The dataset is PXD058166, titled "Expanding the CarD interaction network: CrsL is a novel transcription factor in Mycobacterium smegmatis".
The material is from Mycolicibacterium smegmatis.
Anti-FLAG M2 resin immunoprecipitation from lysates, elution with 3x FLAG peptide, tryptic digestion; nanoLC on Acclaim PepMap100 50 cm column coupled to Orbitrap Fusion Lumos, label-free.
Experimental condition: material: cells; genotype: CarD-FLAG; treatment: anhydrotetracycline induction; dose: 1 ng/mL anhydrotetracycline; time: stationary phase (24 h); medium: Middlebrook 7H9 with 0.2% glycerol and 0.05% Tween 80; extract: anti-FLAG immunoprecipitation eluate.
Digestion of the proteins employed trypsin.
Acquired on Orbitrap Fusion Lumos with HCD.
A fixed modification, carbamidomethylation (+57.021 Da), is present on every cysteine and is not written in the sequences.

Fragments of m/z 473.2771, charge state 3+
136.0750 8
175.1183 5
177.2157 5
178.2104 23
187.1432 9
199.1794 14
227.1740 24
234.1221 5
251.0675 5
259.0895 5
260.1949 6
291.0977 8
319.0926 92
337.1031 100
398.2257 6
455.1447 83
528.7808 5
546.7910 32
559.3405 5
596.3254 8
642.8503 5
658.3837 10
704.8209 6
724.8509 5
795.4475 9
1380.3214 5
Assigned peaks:
- 175.12: y1
- 199.18: a2
- 227.17: b2
- 398.23: y7++
- 546.79: y10++
- 596.33: y11++
- 658.38: y6
- 795.45: y7
Best match: LLVPEAHLDAALR
Certainty: 0.90
PTMs: none
Theoretical neutral mass: 1416.8089 Da
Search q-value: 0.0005
Measured neutral mass: 1416.809 Da
Order not shown by the fragments: P4-A6, L8-L12